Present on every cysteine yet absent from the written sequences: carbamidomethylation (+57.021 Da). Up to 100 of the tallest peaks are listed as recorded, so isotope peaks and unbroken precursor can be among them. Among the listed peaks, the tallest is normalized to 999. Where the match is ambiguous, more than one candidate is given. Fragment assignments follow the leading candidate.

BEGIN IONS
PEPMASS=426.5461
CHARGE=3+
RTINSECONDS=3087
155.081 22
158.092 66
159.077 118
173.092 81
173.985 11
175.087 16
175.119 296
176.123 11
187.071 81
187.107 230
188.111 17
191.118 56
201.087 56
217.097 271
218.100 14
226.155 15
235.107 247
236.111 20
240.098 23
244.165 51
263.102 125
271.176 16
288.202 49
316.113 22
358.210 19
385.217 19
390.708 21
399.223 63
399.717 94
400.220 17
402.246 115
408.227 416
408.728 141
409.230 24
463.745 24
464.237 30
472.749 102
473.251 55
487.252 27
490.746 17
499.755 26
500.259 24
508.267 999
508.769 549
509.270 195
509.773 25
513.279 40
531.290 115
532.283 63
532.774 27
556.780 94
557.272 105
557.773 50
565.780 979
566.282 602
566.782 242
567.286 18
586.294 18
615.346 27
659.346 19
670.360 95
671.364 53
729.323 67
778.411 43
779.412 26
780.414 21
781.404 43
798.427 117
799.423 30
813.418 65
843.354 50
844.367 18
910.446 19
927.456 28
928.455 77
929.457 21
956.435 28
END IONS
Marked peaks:
175.119: y1
288.202: y2
402.246: y3
531.290: y4
408.227: y6^2
472.749: y7^2
508.267: y8^2
565.780: y9^2
263.102: b2
158.092: y1-NH3
271.176: y2-NH3
385.217: y3-NH3
513.279: y4-H2O
670.360: y5-NH3
798.427: y6-NH3
399.223: y6-H2O^2
399.717: y6-NH3^2
927.456: y7-NH3
463.745: y7-H2O^2
464.237: y7-NH3^2
499.755: y8-NH3^2
556.780: y9-H2O^2
557.272: y9-NH3^2
235.107: a2
159.077: internal DA-CO
173.092: internal AE-CO
187.071: internal DA
201.087: internal AE
316.113: internal DAE
176.123: y1 M+1
236.111: a2 M+1
400.220: y6-NH3^2 M+1
408.728: y6^2 M+1
409.230: y6^2 M+2
473.251: y7^2 M+1
500.259: y8-NH3^2 M+1
508.769: y8^2 M+1
509.270: y8^2 M+2
509.773: y8^2 M+3
557.773: y9-NH3^2 M+1
566.282: y9^2 M+1
566.782: y9^2 M+2
567.286: y9^2 M+3
671.364: y5-NH3 M+1
799.423: y6-NH3 M+1
Match: FDAEQRENLR (99%)
Modified residues: none
Formula: C53H84N18O19
Monoisotopic mass: 1276.6160 Da
Precursor error: +0.4 ppm
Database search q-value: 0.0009
Neutral mass: 1276.616 Da
Order not fixed by the main ion series: Q5-R6

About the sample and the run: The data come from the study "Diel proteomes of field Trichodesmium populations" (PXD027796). Conditions of this sample: organism: Trichodesmium; material: colonies of mixed morphology; setting: open ocean surface, subtropical Atlantic; extract: SDS protein extract, tryptic digest. Digested with trypsin. Spectra were acquired on Q Exactive HF.